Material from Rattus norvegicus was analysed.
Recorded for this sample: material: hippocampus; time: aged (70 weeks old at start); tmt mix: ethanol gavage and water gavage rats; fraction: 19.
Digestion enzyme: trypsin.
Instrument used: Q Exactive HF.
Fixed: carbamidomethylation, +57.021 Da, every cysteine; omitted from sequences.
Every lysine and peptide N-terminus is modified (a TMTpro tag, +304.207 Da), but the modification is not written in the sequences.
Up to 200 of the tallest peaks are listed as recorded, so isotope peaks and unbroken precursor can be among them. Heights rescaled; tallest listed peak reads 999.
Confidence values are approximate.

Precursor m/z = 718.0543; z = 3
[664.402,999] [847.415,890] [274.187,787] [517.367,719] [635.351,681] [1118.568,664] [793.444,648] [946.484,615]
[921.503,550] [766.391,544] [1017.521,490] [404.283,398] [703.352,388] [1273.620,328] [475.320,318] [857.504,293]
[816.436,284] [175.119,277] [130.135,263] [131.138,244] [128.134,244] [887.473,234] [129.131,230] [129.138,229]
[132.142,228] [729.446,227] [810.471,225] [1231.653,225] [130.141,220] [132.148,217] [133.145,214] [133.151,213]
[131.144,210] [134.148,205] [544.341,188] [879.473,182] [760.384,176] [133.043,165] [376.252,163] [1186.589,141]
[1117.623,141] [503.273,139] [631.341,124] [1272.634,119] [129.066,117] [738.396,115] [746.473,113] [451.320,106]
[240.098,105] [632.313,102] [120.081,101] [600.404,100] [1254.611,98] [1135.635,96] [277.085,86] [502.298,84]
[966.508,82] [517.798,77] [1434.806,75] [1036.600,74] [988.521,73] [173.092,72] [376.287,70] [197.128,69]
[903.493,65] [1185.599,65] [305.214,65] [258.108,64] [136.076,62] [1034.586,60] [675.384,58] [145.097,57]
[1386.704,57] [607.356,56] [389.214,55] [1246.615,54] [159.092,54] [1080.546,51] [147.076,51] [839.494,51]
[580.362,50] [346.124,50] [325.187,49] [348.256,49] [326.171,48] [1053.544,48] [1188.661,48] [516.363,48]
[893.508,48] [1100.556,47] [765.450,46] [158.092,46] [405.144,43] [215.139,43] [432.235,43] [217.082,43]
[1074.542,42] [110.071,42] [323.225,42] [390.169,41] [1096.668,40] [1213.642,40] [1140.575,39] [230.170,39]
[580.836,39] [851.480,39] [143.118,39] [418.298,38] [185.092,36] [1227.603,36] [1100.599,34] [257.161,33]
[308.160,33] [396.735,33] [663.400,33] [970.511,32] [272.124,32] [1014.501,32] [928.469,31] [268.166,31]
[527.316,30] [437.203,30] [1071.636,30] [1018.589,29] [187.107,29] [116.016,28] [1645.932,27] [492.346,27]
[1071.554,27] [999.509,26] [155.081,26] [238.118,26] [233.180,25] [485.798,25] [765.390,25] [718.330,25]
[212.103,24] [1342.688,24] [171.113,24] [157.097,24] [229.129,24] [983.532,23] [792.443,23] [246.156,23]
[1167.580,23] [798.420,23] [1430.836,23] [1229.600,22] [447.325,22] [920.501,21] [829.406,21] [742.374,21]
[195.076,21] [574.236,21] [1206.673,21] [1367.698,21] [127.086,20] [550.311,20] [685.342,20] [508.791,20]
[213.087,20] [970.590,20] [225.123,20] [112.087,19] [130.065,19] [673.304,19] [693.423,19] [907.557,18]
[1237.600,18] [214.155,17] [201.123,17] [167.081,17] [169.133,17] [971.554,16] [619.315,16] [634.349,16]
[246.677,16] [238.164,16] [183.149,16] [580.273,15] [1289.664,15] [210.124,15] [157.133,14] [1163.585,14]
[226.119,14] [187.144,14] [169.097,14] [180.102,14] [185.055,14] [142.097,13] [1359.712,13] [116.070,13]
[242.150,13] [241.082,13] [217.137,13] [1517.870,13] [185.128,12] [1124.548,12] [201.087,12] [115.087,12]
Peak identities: R-NH3 immonium = 112.087, tag reporter = 128.134, tag reporter = 129.131, tag reporter = 129.138, tag reporter = 130.135, tag reporter = 130.141, tag reporter = 131.138, tag reporter = 131.144, tag reporter = 132.142, tag reporter = 132.148, tag reporter = 133.145, tag reporter = 133.151, tag reporter = 134.148, int AV-CO = 143.118, int TA-CO = 145.097, int TA-H2O = 155.081, y1-NH3 = 158.092, int VS-H2O = 169.097, int AV = 171.113, int TA = 173.092, y1 = 175.119, int VS = 187.107, int LT-CO = 187.144, int LT-H2O = 197.128, int QL-CO = 214.155, int LT = 215.139, int SE = 217.082, int EQ-H2O = 240.098, int QL = 242.150, y2-NH3 = 257.161, int EQ = 258.108, y2 = 274.187, int M[+15.9949]E = 277.085, tag ion = 305.214, int SEE = 346.124, a1 = 376.287, y3 = 389.214, int LM[+15.9949]E = 390.169, b1 = 404.283, int M[+15.9949]EQ = 405.144, y4 = 502.298, b2 = 517.367, b3-CH4SO = 600.404, y5 = 631.341, b3 = 664.402, b4-CH4SO = 729.446, y6-H2O = 742.374, y6 = 760.384, a4 = 765.450, b4 = 793.444, y7-H2O = 829.406, y7 = 847.415, b5-CH4SO = 857.504, a5 = 893.508, b5-H2O = 903.493, b5 = 921.503, y8-H2O = 928.469, y8 = 946.484, b6-CH4SO = 970.590, y9-H2O = 999.509, y9 = 1017.521, b6 = 1034.586, b7-CH4SO = 1071.636, y10-H2O = 1100.556, b7-H2O = 1117.623, y10 = 1118.568, b7 = 1135.635, b8-H2O = 1188.661, b8 = 1206.673, y11-H2O = 1213.642, y11 = 1231.653, y12-NH3 = 1342.688, y12 = 1359.712
Suggested sequence: VLM[+15.9949]EQLTAVSEELDVR - 99%
Modified residues: oxidation on M3
Calculated mass: 2151.1418 Da
Error: -0.3 ppm
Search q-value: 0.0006
Protein: Unconventional myosin-Va (Myo5a, Q9QYF3)
Residues: 1247-1262
Species: Rattus norvegicus
Order not fixed by the main ion series: none